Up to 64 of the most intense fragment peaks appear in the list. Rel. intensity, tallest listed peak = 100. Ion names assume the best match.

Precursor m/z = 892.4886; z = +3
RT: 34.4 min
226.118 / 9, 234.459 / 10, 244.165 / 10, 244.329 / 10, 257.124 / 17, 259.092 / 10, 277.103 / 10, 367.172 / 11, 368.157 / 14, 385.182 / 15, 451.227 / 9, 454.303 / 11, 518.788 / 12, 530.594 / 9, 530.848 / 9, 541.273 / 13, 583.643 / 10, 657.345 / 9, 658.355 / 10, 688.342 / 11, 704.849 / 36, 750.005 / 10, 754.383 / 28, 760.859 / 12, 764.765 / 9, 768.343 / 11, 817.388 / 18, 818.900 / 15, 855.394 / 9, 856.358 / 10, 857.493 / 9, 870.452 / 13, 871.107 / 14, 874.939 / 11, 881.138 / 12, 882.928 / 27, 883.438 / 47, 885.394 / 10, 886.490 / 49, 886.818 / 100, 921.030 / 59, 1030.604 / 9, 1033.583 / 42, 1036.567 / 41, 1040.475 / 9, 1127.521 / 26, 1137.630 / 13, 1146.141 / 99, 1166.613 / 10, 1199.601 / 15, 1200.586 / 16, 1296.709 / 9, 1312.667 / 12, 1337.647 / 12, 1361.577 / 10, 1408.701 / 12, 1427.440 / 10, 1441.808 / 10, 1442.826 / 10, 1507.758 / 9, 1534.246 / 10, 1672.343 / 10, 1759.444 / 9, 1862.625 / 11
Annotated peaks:
mz,ion
226.118,internal-QP
257.124,b2
367.172,b3-H2O
368.157,b3-NH3
385.182,b3
451.227,internal-QPQP
518.788,y8²⁺
817.388,b7-H2O
886.490,parent-H2O³⁺
886.818,parent-NH3³⁺
921.030,y15²⁺
1033.583,y17²⁺
1036.567,y8
1137.630,y19-NH3²⁺
1146.141,y19²⁺
First choice: QQQPQPQPPKLQLQPQWQPKPR
Probability correct: 60%

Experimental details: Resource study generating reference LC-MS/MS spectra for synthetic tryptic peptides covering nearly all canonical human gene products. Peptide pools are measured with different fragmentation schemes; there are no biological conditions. Recorded for this sample: run type: standard. Spectra were acquired by HCD fragmentation. These are synthetic peptides, not a digest.